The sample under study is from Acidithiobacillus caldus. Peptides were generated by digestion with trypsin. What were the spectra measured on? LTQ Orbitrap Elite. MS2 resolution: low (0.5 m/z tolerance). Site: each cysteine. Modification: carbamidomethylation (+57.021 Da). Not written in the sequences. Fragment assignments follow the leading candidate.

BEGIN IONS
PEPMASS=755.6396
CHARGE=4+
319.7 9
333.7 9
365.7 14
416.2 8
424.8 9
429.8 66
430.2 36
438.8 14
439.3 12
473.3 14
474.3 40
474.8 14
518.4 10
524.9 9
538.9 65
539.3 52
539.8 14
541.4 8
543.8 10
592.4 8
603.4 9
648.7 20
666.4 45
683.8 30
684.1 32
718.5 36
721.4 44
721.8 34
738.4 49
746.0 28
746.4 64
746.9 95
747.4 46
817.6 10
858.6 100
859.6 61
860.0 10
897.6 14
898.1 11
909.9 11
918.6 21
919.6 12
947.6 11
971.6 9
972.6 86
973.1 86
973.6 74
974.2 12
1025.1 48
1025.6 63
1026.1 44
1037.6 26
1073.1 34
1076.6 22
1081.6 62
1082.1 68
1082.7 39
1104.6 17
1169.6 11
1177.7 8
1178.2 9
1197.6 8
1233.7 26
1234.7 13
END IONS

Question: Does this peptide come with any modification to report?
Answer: No reportable modification.

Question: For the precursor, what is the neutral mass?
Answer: 3018.529 Da, where the mass equals 4 times (m/z − 1.00728).

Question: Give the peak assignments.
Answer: y4 = 474.3, y5 = 603.4, y8 = 858.6, y9 = 971.6, y18²⁺ = 972.6, y22²⁺ = 1177.7, b5 = 666.4, b5²⁺ = 333.7, b7²⁺ = 438.8, b8 = 947.6, b9 = 1076.6, b9²⁺ = 538.9, b18²⁺ = 1025.1, b18³⁺ = 684.1, b19²⁺ = 1081.6, b19³⁺ = 721.4

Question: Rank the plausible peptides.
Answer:
#1 HRFPQPLAEPESYRAPTAIPASEDLAR, 0.99

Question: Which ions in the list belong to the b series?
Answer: b5, b7, b8, b9, b18 and b19.

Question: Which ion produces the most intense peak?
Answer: m/z 858.6, ion y8, the last 8 residues (PASEDLAR), charge 1+.

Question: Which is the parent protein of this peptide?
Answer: Deoxyribodipyrimidine photo-lyase (BAE27_00635, A0A1E7YR04), residues 155 to 181 (shared; other genes: 1).